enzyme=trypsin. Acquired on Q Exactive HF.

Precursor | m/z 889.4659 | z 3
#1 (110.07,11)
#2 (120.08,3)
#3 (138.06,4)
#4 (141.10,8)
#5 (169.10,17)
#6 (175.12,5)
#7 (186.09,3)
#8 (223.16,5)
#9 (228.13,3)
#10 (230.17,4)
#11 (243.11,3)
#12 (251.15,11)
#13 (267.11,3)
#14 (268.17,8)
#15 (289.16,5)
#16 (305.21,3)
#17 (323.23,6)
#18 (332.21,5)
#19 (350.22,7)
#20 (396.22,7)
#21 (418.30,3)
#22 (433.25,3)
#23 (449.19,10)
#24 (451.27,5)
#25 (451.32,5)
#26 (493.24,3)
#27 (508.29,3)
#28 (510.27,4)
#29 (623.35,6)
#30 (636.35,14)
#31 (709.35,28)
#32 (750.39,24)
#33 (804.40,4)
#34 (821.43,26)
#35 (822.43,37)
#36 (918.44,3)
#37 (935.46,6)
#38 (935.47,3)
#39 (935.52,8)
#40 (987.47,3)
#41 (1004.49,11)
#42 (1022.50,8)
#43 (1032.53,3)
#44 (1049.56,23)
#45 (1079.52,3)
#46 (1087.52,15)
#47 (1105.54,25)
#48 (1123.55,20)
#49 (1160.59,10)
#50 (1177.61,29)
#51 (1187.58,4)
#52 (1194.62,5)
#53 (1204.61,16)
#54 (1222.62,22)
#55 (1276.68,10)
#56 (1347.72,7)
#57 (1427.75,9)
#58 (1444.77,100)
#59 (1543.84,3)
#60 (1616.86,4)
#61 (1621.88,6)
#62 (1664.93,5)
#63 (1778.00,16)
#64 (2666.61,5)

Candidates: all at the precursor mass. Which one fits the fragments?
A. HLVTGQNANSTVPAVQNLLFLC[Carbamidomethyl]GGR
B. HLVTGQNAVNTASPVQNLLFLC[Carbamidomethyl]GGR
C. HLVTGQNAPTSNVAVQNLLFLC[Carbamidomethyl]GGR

Which one? A, HLVTGQNANSTVPAVQNLLFLC[Carbamidomethyl]GGR. b and y ions matched: 23 for A, 16 for B and 18 for C.

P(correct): 0.99
Fragment assignments: Imm-H = 110.07 | Imm-F = 120.08 | int. PA-CO = 141.10 | int. PA = 169.10 | y1 = 175.12 | int. GQ = 186.09 | a2 = 223.16 | int. VQ = 228.13 | int. QN = 243.11 | b2 = 251.15 | int. VPA = 268.17 | y3 = 289.16 | b3-H2O = 332.21 | b3 = 350.22 | int. PAVQ = 396.22 | b4-H2O = 433.25 | y4 = 449.19 | b4 = 451.27 | b5 = 508.29 | int. PAVQN = 510.27 | int. PAVQNL = 623.35 | b6 = 636.35 | y6 = 709.35 | b7 = 750.39 | b8-NH3 = 804.40 | b8 = 821.43 | y7 = 822.43 | b9-NH3 = 918.44 | b9 = 935.47 | y8 = 935.52 | b10-H2O = 1004.49 | b10 = 1022.50 | y9-NH3 = 1032.53 | y9 = 1049.56 | b11-H2O = 1105.54 | b11 = 1123.55 | y10-NH3 = 1160.59 | y10 = 1177.61 | a12 = 1194.62 | b12-H2O = 1204.61 | b12 = 1222.62 | y11 = 1276.68 | y12 = 1347.72 | y13-NH3 = 1427.75 | y13 = 1444.77 | y14 = 1543.84